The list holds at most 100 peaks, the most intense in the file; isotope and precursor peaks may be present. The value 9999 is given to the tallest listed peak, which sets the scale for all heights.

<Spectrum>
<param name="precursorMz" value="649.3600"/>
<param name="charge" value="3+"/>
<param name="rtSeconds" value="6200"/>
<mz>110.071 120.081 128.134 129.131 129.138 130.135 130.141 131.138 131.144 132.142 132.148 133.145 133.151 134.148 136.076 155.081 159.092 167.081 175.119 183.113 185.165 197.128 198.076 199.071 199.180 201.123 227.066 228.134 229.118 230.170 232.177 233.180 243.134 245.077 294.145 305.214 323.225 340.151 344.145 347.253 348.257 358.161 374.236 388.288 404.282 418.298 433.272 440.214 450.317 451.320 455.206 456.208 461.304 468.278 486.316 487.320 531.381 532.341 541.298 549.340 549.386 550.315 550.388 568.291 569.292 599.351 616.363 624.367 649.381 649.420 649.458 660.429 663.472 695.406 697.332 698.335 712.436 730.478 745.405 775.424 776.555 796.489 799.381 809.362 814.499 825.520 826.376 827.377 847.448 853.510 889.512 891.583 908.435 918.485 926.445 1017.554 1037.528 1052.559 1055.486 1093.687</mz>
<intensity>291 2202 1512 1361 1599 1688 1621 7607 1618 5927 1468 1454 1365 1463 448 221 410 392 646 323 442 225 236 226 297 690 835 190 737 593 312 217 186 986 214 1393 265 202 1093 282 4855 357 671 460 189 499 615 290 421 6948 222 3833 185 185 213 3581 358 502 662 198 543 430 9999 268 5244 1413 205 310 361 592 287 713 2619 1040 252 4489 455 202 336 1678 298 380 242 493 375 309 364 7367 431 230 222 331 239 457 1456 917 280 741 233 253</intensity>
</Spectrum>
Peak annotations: y1 +K[+304.2071] (451.320); y2 +V (550.388); y3 +I (663.472); y4 +L (776.555); y5 +D (891.583); b1 +[+304.2071]-C[+47.9847] (456.208); b2 +L (569.292); b3 +E (698.335); b4 +E (827.377); b5 +V (926.445); b6 +E (1055.486); y8-NH3(2+) (616.363); b4-H2O (809.362); b5-H2O (908.435); a2 (541.298); a4 (799.381); internal EV-CO (201.123); internal ED-H2O (227.066); internal EV (229.118); internal LE (243.134); internal ED (245.077); internal EEV-H2O (340.151); internal VED (344.145); internal EEV (358.161); cleaved tag (305.214); reporter (128.134); reporter (129.131); reporter (129.138); reporter (130.135); reporter (130.141); reporter (131.138); reporter (131.144); reporter (132.142); reporter (132.148); reporter (133.145); reporter (133.151); reporter (134.148)
Plausible peptides:
#1 [+304.2071]-C[+47.9847]LEEVEDLIVK[+304.2071], probability 90%
Mods: a TMTpro tag on the N-terminus, trioxidation on C1 and a TMTpro tag on K11
Error: +0.3 ppm
Intensity explained: 69%
Cleavages seen: 10 of 10
Taxon: Rattus norvegicus
Measured neutral mass: 1945.058 Da

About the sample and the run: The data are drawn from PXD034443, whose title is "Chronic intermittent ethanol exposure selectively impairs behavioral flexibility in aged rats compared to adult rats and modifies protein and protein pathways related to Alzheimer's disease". The biological material was derived from Rattus norvegicus. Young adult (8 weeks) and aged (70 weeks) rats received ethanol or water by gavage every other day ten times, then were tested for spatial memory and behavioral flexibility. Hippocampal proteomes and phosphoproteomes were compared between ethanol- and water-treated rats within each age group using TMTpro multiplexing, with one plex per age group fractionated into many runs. Recorded for this sample: material: hippocampus; time: aged (70 weeks old at start); tmt mix: ethanol gavage and water gavage rats; fraction: 15. Digestion protease: trypsin. MS instrument: Q Exactive HF.